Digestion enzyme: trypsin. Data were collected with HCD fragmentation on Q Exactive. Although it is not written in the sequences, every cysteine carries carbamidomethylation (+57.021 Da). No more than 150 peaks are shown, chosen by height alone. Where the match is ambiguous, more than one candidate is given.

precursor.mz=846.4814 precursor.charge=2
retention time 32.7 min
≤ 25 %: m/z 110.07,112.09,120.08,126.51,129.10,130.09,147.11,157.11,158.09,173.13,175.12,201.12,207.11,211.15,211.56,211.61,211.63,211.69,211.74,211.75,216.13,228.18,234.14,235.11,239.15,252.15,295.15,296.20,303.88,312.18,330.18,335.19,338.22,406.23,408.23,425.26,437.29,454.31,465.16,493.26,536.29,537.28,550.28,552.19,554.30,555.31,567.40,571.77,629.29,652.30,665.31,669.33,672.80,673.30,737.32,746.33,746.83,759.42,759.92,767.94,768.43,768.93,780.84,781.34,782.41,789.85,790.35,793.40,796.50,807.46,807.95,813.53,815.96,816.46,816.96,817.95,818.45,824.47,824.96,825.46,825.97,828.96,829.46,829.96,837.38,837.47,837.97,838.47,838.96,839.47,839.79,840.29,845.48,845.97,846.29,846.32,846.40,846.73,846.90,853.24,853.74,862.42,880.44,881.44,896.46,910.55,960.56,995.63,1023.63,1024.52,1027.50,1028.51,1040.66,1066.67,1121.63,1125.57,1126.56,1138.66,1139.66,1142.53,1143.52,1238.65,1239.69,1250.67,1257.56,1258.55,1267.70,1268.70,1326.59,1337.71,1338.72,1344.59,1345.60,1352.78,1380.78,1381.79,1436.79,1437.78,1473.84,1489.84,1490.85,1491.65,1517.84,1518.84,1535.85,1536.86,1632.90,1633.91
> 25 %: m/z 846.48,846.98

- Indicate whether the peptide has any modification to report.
  No reportable modification.

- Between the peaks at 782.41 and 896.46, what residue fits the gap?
  The spacing comes out at 114.05. That corresponds to asparagine (N), residue mass 114.04.

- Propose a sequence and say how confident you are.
  RVVVITQNIDELHR
Estimated confidence: 0.99

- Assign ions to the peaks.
  110.07,imm(H)
112.09,imm(R-NH3)
157.11,y1-H2O+
158.09,y1-NH3+
175.12,y1+
228.18,a2+
239.15,b2-NH3+
295.15,y2-NH3+
312.18,y2+
338.22,b3-NH3+
408.23,y3-NH3+
425.26,y3+
437.29,b4-NH3+
454.31,b4+
536.29,y4-H2O+
537.28,y4-NH3+
554.30,y4+
555.31,y4+ isotope
567.40,b5+
652.30,y5-NH3+
669.33,y5+
759.42,b13++
759.92,b13++ isotope
768.43,y13++
782.41,y6+
796.50,b7+
837.47,p-H2O++
837.97,p-NH3++
838.47,p-NH3++ isotope
838.96,p-NH3++ 2nd isotope
839.47,p-NH3++ 3rd isotope
846.48,p++
846.98,p++ isotope
896.46,y7+
910.55,b8+
995.63,a9+
1023.63,b9+
1024.52,y8+
1121.63,b10-NH3+
1125.57,y9+
1126.56,y9+ isotope
1138.66,b10+
1139.66,b10+ isotope
1238.65,y10+
1250.67,b11-NH3+
1267.70,b11+
1268.70,b11+ isotope
1337.71,y11+
1338.72,y11+ isotope
1352.78,a12+
1380.78,b12+
1381.79,b12+ isotope
1436.79,y12+
1437.78,y12+ isotope
1489.84,a13+
1490.85,a13+ isotope
1517.84,b13+
1518.84,b13+ isotope
1535.85,y13+
1536.86,y13+ isotope